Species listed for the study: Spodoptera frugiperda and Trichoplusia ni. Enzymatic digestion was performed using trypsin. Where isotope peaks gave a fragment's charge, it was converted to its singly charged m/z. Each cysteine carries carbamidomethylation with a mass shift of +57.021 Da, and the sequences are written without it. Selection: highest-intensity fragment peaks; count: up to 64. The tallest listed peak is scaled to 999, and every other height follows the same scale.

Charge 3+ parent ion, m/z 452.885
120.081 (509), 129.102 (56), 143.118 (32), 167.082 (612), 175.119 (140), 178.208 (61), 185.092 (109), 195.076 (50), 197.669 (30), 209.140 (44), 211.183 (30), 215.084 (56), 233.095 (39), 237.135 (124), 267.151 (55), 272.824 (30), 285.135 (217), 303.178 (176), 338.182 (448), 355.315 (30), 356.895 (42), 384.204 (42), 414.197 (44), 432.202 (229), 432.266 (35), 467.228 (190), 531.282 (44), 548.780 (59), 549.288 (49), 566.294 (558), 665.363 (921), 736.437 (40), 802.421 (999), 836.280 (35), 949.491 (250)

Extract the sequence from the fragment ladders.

A neutral mass of 1355.633 Da follows from the precursor at m/z 452.885 with charge 3+.

From the C-terminus, the y series, with water plus one proton (19.018) as its origin:
y1 175.119: +156.101 = R
y2 338.182: +163.063 = Y
y3 467.228: +129.046 = E
y4 566.294: +99.066 = V
y5 665.363: +99.069 = V
y6 802.421: +137.058 = H
y7 949.491: +147.070 = F
Difference between MH+ and the last y ion: 407.15 = unidentified residues

Together the steps give <gap 407.15>FHVVEYR, with each open stretch written as its mass.

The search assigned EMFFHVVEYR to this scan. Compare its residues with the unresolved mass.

Gap 407.15 -> EMF (407.151)
The peptide's calculated mass is 1355.633 Da.

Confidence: 99%
Peak assignments:
- 802.421: y6
- 665.363: y5
- 566.294: y4
- 120.081: imm F
- 338.182: y2
- 949.491: y7
- 432.202: internal-FFH
- 285.135: internal-FH
- 467.228: y3
- 175.119: y1
- 237.135: internal-HV
- 548.780: y8++
- 209.140: internal-HV-CO
- 384.204: internal-FHV
- 233.095: a2